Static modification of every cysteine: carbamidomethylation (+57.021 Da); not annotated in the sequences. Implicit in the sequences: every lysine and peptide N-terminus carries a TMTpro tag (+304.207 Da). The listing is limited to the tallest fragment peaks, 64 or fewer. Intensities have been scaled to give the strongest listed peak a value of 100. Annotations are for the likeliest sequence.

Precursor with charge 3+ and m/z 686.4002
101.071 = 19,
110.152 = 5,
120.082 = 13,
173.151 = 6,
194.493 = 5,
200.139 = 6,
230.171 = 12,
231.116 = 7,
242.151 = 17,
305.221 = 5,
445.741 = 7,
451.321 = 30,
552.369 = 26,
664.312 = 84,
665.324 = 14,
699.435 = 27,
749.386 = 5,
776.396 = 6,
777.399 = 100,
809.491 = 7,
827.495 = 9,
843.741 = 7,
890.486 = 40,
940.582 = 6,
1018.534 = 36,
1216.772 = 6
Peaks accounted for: Q immonium (101.07); F immonium (120.08); LQ internal (242.15); y1 (451.32); y2 (552.37); b3 (664.31); y3 (699.44); b4 (777.40); y4-H2O (809.49); y4 (827.50); b5 (890.49); y5 (940.58); b6 (1018.53)
Interpretation: DEDILQVLQFTK (0.99)
Modified residues: only the fixed ones
Calculated monoisotopic mass: 2056.1702 Da
Mass error: +4.2 ppm
Bonds covered: 9 of 11
Source protein: Rho GTPase-activating protein 21 (Arhgap21, B7ZCJ1)
Species: Mus musculus
Residues the ladder does not order: D1-D3

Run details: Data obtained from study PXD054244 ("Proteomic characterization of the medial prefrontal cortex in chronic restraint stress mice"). Source species: Mus musculus. Experimental condition: material: medial prefrontal cortex. Enzyme used for proteolysis: trypsin. The experiment used Orbitrap Fusion Lumos as its mass spectrometer.